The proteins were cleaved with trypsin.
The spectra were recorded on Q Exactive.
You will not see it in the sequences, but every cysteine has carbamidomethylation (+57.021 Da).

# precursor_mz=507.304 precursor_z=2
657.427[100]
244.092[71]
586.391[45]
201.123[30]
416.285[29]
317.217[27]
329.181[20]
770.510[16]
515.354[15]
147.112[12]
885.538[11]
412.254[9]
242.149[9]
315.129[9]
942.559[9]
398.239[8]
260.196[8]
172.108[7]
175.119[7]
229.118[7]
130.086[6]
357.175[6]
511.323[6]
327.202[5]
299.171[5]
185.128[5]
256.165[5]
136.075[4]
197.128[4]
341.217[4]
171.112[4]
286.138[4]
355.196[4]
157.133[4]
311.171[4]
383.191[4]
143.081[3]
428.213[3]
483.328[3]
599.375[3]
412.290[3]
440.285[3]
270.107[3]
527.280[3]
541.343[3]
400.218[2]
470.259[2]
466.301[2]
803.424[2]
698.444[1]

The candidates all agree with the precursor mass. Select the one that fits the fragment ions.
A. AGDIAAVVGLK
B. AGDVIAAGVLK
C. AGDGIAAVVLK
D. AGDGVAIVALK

A
Matching b and y ions: 13 for A, 8 for B, 6 for C and 6 for D.

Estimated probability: 0.99
Peak assignments: 147.112 (y1), 260.196 (y2), 317.217 (y3), 416.285 (y4), 515.354 (y5), 586.391 (y6), 657.427 (y7), 770.510 (y8), 885.538 (y9), 942.559 (y10), 244.092 (b3), 357.175 (b4), 428.213 (b5), 130.086 (y1-NH3), 329.181 (a4), 400.218 (a5), 143.081 (internal AA), 157.133 (internal IA-CO), 171.112 (internal AV), 185.128 (internal IA), 201.123 (internal DI-CO), 229.118 (internal DI), 242.149 (internal AAV), 256.165 (internal IAA), 286.138 (internal GDI), 327.202 (internal AVVG), 341.217 (internal AAVV)